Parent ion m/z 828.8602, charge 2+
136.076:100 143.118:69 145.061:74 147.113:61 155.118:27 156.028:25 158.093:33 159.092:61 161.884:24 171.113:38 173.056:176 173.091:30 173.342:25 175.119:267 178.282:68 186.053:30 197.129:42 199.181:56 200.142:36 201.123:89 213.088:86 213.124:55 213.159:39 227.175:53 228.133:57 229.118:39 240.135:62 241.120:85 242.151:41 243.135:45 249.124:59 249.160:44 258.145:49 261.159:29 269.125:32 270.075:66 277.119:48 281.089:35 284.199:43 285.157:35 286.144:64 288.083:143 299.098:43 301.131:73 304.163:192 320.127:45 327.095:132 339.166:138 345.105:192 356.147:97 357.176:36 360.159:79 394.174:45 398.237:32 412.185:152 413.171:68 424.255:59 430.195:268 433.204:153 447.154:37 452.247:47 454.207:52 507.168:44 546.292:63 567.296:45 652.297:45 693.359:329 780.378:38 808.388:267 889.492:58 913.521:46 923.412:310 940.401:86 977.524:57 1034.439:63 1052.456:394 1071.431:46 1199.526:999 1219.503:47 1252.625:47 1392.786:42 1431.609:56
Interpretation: GDDGIFEDDFIEER
ID confidence: high, 99%
Chemical formula: C71H101N17O29; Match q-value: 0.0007; Observed mass: 1655.706 Da
Interpreted peaks: y9 (1199.526), y8 (1052.456), y5 (693.359), y7 (923.412), y1 (175.119), y6 (808.388), b4 (345.105), y2 (304.163), b2 (173.056), y3 (433.204), b3 (288.083), b4-H2O (327.095), a2 (145.061), internal-GI-CO (143.118), b3-H2O (270.075), y8-H2O (1034.439), y4 (546.292), internal-FE-CO (249.124), internal-FE (277.119), internal-IE (243.135), internal-GI (171.113), y1-NH3 (158.093), internal-IF (261.159)

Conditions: The enzyme used for digestion was trypsin. Mass spectrometer used: Orbitrap Fusion Lumos.